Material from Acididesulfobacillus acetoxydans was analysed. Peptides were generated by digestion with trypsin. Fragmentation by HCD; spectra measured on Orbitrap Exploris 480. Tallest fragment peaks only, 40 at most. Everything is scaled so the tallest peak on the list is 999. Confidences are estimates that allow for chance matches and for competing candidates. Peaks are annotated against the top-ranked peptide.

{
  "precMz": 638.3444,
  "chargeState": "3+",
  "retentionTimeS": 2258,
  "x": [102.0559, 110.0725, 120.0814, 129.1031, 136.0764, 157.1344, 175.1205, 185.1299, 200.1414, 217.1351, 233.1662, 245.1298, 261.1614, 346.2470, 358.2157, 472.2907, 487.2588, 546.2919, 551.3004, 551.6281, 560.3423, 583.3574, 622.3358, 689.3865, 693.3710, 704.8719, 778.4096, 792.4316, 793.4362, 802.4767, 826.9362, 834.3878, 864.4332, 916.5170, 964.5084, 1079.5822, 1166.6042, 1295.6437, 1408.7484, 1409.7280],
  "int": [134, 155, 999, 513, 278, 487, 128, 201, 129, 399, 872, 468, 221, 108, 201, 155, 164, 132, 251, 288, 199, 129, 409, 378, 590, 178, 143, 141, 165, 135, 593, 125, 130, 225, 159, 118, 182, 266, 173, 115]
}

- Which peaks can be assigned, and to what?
  346.2470 y3 +AKK, 560.3423 y5 +DV, 689.3865 y6 +E, 802.4767 y7 +L, 916.5170 y8 +N, 1079.5822 y9 +Y, 1166.6042 y10 +S, 1295.6437 y11 +E, 1408.7484 y12 +L, 704.8719 y12^2+, 778.4096 y13^2+ +F, 826.9362 y14^2+ +P, 551.6281 y14^3+, 261.1614 b2 +LF, 358.2157 b3 +P, 129.1031 y1-H2O, 233.1662 a2, 200.1414 int(AK), 217.1351 int(FP-CO), 245.1298 int(FP), 487.2588 int(PFLE), 102.0559 imm(E), 120.0814 imm(F), 136.0764 imm(Y)

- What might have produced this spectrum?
  LFPFLESYNLEDVAKK (prob. 99%)